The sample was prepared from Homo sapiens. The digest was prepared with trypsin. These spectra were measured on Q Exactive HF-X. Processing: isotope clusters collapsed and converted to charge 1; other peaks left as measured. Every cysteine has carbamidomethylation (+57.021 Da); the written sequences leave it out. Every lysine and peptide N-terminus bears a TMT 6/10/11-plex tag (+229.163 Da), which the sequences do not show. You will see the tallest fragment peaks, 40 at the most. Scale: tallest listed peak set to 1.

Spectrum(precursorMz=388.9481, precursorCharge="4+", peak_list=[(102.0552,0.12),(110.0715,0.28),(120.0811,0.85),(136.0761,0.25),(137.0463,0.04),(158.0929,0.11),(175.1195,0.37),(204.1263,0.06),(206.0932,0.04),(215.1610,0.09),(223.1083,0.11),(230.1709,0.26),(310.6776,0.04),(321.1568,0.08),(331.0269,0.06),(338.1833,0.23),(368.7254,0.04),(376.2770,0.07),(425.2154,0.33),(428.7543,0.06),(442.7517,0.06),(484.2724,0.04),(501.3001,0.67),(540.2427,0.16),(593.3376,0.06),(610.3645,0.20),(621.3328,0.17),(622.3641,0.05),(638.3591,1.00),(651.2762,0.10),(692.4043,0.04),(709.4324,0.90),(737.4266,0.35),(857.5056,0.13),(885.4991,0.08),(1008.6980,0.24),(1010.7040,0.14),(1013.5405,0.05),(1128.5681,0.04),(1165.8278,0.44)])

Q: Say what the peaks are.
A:
- y1 +R, 175.12
- y2 +Y, 338.18
- y3 +S, 425.22
- y4 +D, 540.24
- b2 +RD, 501.30
- b3 +H, 638.36
- b4 +V, 737.43
- b5++ +F, 442.75
- b6 +E, 1013.54
- b7 +D, 1128.57
- y1-NH3, 158.09
- y2-NH3, 321.16
- y5-H2O, 651.28
- b2-NH3, 484.27
- b3-NH3, 621.33
- b3-H2O++, 310.68
- a3, 610.36
- a4, 709.43
- imm E, 102.06
- imm H, 110.07
- imm F, 120.08
- imm Y, 136.08
- whole tag, 230.17

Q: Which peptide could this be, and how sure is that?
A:
1. RDHVFEDSYR - 99%

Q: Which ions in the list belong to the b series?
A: b2, b3, b4, b5, b6 and b7.

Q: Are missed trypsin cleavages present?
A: 1 missed: after R1.

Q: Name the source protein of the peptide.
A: E3 ubiquitin-protein ligase HUWE1 (HUWE1, Q7Z6Z7), residues 4023 to 4032.